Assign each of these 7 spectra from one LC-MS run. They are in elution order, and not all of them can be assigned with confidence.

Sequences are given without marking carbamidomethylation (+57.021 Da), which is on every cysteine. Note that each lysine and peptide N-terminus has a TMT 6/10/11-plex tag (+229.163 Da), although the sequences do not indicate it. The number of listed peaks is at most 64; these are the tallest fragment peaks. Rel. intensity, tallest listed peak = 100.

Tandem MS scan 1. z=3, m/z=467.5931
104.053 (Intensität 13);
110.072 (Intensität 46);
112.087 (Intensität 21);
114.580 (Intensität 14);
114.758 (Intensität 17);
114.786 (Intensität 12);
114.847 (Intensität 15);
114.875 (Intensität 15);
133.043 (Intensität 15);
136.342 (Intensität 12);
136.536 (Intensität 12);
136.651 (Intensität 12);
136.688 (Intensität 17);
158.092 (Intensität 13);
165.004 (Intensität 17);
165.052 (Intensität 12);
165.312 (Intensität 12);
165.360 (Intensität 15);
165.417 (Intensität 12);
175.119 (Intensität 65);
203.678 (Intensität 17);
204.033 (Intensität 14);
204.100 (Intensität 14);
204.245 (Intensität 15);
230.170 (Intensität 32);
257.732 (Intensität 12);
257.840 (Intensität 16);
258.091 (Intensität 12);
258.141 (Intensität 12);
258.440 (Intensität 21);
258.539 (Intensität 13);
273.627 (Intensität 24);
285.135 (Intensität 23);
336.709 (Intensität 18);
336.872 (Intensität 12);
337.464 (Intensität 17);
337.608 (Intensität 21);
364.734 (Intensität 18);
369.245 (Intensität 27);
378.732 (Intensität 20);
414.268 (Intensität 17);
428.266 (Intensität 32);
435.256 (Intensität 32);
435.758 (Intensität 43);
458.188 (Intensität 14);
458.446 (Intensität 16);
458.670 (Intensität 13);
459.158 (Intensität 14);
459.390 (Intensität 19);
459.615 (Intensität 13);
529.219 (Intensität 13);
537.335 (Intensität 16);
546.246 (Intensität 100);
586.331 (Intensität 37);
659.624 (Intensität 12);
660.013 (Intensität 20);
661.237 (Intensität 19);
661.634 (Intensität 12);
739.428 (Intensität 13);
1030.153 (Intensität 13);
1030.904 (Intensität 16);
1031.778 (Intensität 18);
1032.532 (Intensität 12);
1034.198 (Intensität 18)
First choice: RPATTVPCNR
Certainty: 0.25
Other possibilities: something else, 0.75
Interpreted peaks: immonium R-NH3 = 112.087, immonium C(cam) = 133.043, y1-NH3 = 158.092, y1 = 175.119, cleaved tag = 230.170, y4 2+ = 273.627, b5 2+ = 378.732, b6 2+ = 428.266, y4-NH3 = 529.219, b3-NH3 = 537.335, y4 = 546.246, b5-NH3 = 739.428

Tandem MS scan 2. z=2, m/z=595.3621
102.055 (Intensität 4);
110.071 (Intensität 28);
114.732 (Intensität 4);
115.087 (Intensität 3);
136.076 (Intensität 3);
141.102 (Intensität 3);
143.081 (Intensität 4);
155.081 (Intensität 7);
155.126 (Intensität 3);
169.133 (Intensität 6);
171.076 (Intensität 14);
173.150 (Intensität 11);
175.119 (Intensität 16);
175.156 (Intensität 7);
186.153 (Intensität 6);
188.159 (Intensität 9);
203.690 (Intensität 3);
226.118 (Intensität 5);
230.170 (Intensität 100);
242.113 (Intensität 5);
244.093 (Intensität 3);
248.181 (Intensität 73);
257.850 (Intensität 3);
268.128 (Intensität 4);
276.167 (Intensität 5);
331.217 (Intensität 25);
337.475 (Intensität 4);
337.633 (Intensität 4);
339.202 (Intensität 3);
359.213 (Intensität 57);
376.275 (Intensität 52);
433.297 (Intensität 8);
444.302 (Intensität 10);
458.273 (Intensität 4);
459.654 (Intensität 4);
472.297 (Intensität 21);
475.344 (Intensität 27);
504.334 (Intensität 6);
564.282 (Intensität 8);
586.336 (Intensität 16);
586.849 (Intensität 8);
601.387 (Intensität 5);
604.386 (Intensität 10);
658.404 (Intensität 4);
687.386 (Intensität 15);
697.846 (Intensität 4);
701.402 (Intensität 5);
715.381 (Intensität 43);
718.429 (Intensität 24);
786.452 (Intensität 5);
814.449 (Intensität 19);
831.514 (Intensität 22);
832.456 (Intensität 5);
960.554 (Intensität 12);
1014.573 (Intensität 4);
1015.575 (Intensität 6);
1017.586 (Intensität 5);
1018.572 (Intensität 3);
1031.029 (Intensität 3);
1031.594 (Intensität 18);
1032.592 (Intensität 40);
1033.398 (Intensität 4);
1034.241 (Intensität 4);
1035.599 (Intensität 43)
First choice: unidentified

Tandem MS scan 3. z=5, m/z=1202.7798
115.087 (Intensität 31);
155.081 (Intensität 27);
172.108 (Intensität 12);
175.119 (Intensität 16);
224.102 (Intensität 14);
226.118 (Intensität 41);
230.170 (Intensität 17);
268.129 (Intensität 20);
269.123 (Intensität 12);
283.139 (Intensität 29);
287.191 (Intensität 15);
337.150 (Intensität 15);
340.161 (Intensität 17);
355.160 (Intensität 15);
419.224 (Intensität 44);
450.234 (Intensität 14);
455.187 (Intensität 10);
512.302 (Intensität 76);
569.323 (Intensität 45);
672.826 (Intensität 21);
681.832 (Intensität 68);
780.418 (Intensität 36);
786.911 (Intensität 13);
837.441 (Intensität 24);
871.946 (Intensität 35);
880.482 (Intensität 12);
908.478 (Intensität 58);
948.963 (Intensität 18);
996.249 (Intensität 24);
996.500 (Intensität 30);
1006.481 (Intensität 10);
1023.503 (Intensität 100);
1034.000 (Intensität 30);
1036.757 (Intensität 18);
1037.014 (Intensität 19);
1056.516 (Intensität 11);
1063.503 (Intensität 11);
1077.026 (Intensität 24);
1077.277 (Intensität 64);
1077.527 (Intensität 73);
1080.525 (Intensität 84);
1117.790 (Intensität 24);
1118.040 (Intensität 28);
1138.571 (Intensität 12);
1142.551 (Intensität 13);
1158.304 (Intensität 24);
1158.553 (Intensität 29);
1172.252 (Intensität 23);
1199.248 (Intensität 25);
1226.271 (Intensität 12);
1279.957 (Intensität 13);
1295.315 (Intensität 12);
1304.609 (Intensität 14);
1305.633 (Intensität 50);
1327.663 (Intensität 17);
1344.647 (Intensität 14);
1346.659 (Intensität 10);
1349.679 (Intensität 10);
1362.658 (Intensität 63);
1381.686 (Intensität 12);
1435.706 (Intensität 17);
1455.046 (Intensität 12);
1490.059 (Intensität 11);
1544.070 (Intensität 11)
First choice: no reliable match

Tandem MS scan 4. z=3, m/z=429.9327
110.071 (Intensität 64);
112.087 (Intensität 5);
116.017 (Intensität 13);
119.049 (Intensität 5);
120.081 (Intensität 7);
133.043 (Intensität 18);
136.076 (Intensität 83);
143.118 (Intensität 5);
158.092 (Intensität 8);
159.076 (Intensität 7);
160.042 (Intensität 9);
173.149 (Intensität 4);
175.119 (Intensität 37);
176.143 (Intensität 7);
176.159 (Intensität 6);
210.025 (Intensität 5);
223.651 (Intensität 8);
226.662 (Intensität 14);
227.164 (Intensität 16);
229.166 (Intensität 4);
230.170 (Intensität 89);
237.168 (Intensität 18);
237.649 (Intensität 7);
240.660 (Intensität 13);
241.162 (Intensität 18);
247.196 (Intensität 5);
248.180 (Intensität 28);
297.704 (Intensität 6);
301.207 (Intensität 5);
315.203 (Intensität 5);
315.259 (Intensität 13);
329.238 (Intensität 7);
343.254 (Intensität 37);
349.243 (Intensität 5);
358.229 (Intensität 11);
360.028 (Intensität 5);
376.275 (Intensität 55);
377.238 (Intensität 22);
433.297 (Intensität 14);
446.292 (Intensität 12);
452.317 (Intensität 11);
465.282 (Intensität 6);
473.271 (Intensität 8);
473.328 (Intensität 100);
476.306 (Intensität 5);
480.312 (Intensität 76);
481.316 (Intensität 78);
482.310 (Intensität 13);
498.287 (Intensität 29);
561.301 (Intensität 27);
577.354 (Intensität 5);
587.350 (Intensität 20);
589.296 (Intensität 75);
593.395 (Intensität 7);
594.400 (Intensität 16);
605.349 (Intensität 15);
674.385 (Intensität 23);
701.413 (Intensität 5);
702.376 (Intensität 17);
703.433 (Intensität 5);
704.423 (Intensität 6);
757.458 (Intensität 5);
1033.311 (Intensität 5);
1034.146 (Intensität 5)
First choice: FPNNLPK
Certainty: 0.55
Other possibilities: something else, 0.45
Interpreted peaks: immonium F = 120.081, cleaved tag = 230.170, y2 2+ = 237.168, a1 = 349.243, y1 = 376.275, b1 = 377.238, a2 = 446.292, y2 = 473.328, a4 = 674.385, b4 = 702.376

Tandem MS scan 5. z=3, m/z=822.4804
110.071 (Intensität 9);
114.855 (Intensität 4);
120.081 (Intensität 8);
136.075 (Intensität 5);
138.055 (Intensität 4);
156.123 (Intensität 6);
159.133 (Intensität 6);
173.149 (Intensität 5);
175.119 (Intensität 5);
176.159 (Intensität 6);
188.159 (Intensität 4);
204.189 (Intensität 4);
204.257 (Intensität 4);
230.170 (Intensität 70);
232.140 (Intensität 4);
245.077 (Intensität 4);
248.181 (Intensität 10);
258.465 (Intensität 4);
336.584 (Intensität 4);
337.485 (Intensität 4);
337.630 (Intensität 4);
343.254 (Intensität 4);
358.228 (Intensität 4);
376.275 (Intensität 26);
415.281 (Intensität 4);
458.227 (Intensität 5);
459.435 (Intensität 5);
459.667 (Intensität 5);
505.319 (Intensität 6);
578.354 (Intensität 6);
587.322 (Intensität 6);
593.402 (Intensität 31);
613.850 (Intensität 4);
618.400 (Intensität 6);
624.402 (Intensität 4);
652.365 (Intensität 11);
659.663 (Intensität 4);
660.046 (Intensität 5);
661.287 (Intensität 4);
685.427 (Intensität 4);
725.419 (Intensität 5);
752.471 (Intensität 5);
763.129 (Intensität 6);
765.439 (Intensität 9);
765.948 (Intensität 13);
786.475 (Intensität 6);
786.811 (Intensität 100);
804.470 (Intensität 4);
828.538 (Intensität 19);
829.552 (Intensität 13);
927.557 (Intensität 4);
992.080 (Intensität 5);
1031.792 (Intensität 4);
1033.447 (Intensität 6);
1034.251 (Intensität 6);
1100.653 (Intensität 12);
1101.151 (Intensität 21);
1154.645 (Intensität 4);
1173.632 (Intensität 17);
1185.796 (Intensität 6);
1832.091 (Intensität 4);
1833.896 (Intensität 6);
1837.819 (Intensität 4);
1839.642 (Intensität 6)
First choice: no peptide assigned

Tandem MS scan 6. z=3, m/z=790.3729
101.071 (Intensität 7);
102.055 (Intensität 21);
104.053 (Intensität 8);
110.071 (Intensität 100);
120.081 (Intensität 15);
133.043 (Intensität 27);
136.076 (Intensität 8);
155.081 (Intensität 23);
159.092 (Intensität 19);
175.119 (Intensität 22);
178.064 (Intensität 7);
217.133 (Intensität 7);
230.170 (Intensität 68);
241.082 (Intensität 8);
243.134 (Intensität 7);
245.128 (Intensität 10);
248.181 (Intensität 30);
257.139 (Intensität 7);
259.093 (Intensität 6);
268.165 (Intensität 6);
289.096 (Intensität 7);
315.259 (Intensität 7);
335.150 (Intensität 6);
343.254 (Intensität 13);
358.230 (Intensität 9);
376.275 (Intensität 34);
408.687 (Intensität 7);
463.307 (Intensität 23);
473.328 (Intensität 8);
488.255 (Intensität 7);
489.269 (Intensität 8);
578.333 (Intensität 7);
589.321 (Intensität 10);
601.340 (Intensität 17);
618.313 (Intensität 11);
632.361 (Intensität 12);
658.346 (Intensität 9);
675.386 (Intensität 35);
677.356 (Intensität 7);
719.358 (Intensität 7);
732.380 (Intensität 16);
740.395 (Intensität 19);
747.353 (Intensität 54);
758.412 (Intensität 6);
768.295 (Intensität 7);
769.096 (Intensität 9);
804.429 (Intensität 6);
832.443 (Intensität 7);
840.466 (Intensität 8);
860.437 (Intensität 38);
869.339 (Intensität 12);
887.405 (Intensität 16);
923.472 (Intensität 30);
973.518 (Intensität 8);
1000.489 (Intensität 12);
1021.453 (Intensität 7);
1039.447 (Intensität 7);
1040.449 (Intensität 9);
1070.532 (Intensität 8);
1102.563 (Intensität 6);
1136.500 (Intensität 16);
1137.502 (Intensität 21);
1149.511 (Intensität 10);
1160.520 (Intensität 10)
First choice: EEIMECQVMWEPDSK
Certainty: 0.90
Interpreted peaks: immonium Q = 101.071, immonium E = 102.055, immonium M = 104.053, immonium C(cam) = 133.043, immonium W = 159.092, cleaved tag = 230.170, y1 = 376.275, y2 = 463.307, b2 = 488.255, y3 = 578.333, b3 = 601.340, y4 = 675.386, b4 = 732.380, y5 = 804.429, b6 = 1021.453, b7 = 1149.511
Further peaks fit a co-eluting peptide: QMEELIEEPGLTCCICR (3+, m/z 789.71): y1 = 175.119, y2 = 335.150, b2 = 489.269, b3 = 618.313, b4 = 747.353, y5 = 768.295, b5 = 860.437, y6 = 869.339, b6 = 973.518, y8 = 1039.447, b7 = 1102.563, y9 = 1136.500

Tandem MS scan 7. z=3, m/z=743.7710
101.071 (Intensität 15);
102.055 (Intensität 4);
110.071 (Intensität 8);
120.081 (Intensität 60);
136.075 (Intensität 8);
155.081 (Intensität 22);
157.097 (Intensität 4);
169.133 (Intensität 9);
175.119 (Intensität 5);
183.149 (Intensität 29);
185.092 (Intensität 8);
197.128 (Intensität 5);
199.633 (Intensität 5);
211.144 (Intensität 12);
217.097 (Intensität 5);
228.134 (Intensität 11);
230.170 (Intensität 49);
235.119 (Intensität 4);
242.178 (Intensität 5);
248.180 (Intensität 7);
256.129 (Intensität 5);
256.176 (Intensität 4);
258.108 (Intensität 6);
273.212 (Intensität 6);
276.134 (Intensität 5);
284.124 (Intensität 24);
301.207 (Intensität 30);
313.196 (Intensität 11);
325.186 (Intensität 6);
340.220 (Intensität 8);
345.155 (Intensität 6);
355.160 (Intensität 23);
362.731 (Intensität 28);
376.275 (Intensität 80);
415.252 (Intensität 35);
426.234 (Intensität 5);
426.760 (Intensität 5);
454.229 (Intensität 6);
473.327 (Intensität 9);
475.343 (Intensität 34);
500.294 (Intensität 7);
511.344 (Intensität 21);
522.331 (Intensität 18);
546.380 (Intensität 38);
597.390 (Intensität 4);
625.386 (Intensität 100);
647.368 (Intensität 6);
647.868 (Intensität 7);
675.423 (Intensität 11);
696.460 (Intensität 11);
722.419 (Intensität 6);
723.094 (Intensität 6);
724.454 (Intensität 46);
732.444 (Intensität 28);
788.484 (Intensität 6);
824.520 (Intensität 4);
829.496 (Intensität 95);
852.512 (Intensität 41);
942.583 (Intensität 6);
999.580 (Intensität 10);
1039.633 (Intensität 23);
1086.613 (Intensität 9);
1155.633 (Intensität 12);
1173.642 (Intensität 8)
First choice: no peptide assigned

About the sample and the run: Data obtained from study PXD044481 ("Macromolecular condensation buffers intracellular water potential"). The sample originates from Mus musculus. Lysis in urea, Lys-C/trypsin digestion, TMT10plex labelling, pooled, basic pH reverse-phase fractionation into 18 fractions, nanoLC-MS/MS on Q Exactive Plus, data-dependent acquisition. Experimental condition: material: primary lung fibroblasts; tmt channels: control, hypoosmotic, hyperosmotic, low temperature, high temperature (duplicates) mixed in one run. The peptides come from proteins digested with trypsin. Ion dissociation was performed by HCD.